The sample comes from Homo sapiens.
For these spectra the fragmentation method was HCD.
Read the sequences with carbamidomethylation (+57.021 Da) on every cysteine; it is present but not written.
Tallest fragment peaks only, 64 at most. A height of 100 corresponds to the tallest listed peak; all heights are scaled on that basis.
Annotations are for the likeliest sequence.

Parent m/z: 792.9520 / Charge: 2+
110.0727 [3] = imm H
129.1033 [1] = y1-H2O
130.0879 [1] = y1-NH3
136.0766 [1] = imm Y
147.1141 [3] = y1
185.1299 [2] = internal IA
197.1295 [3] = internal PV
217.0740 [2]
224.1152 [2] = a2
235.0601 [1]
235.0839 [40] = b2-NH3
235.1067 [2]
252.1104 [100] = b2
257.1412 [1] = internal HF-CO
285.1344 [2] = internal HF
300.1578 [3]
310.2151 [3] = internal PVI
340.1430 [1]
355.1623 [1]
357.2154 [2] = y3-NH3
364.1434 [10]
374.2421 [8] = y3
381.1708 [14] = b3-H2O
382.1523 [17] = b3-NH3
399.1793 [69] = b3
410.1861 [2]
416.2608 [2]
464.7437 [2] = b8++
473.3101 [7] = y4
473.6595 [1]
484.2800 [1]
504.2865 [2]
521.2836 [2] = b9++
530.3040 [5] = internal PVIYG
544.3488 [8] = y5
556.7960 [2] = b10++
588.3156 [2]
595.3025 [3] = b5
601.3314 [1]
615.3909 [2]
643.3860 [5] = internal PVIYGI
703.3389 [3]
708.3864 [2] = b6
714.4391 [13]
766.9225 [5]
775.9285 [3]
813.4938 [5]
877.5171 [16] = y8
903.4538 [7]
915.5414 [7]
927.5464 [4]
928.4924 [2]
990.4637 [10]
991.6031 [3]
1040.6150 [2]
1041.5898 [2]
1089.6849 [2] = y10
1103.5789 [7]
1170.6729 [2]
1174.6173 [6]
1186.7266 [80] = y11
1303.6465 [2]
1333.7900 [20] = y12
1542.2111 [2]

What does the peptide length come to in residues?
A total of 14 residues.

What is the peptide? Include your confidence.
NHFPVIYGIAVNIK, 99%

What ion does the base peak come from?
m/z 252.1104 is b2: the first 2 residues (NH), charge 1+.

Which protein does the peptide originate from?
Protein N-terminal asparagine amidohydrolase (NTAN1, Q96AB6), residues 172 to 185.

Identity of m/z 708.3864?
The ion b6 accounts for m/z 708.3864: the first 6 residues (NHFPVI), charge 1+.

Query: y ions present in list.
y1, y3, y4, y5, y8, y10, y11 and y12.